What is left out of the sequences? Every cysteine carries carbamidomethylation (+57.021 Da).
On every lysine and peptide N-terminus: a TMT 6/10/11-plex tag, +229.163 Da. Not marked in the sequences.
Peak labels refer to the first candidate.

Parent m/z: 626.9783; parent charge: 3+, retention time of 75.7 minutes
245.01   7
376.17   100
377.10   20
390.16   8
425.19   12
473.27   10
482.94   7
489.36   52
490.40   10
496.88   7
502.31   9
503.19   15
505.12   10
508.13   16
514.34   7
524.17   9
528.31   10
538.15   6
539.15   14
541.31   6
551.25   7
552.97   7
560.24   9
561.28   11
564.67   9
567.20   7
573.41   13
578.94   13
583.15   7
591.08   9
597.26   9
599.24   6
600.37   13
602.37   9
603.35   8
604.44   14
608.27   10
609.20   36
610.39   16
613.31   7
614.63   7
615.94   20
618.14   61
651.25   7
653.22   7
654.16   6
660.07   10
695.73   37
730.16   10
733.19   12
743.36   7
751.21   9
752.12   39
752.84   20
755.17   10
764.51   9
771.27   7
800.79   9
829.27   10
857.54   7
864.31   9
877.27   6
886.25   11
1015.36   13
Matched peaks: y1 +K at 376.17, y2 +I at 489.36, y2^2 at 245.01, y3 +E at 618.14, y4 +D at 733.19, y5 +M at 864.31, b1 +C at 390.16, b3 +FA at 608.27, b4 +F at 755.17, b5 +M at 886.25, b6 +E at 1015.36, b6^2 at 508.13, b9^2 +MDE at 695.73, b10^2 +I at 752.12, b7-H2O^2 at 564.67, b10-H2O^2 at 743.36, y1+i at 377.10, y2+i at 490.40
Peptide candidates: {"CFAFMEMDEIK": "99%"}
Molecular formula: C78[13C]8H133N15[15N]2O23S3; Calculated monoisotopic mass: 1877.9131 Da; Bonds covered: 9 of 10; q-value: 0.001; Protein match: Axin interactor, dorsalization-associated protein (AIDA, Q96BJ3); Position in protein: 257-267; Observed mass: 1877.913 Da; Order not fixed by the main ion series: F2-A3

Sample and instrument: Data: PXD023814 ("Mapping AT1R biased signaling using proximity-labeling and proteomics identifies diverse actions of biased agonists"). This sample is of Homo sapiens origin. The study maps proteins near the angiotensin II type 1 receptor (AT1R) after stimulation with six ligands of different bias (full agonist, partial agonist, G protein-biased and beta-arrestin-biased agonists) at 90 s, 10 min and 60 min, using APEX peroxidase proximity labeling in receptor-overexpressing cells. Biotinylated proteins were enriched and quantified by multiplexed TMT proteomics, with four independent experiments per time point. Doxycycline-induced AT1R-APEX cells, biotin-phenol/H2O2 labeling, TCA precipitation, streptavidin enrichment, LysC/trypsin on-bead digestion, SL-TMT labeling and pooling, Sep-Pak C18; Orbitrap Fusion / Fusion Lumos LC-MS/MS. Conditions of this sample: material: cells (streptavidin-enriched proximity-labeled proteins); genotype: doxycycline-inducible AT1R-APEX overexpression; extract: biotin-streptavidin enrichment; method: TMT multiplexed labeling, Orbitrap. Digestion: trypsin. Peptides were fragmented with CID. Low-resolution MS/MS; allow 0.5 m/z on fragment masses.